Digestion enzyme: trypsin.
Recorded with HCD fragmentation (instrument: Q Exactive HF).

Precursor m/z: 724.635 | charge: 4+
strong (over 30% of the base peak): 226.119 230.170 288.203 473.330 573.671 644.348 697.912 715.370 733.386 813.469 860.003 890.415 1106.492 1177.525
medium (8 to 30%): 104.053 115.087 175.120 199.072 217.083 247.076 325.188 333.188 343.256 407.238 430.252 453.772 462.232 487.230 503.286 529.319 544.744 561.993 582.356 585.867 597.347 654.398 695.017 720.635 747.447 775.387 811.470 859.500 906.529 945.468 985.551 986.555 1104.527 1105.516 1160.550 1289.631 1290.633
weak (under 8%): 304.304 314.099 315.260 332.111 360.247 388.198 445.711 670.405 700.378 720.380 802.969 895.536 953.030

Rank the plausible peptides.
[+229.1629]-AEVDMDTDAPQVSHK[+229.1629]PGGEPK[+229.1629]
Confidence: 99%
Other candidates: none

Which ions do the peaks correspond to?
- Imm-M, 104.053
- int DT-H2O, 199.072
- int DT, 217.083
- int PQ, 226.119
- intact tag, 230.170
- int DM, 247.076
- int DTD-H2O, 314.099
- int PQV, 325.188
- int DTD, 332.111
- y6 2+, 407.238
- b2, 430.252
- y2, 473.330
- b3, 529.319
- y12 3+, 573.671
- int SHK[+229.1629], 582.356
- y7 2+, 585.867
- y13 3+, 597.347
- b4, 644.348
- y8 2+, 654.398
- b15 3+, 695.017
- y9 2+, 697.912
- precursor-NH3 4+, 720.380
- precursor-NH3 4+ 13C, 720.635
- y10 2+, 747.447
- b5, 775.387
- y11-NH3 2+, 802.969
- y11 2+, 811.470
- y6, 813.469
- y12 2+, 860.003
- b6, 890.415
- y14 2+, 953.030
- b8, 1106.492
- b9, 1177.525
Looks chimeric with: [+229.1629]-LAQQISDEASR, charge 2, m/z 723.89; its peaks: y1 175.120, y3 333.188, y4 462.232, b4 670.405, b7 985.551, y10 1104.527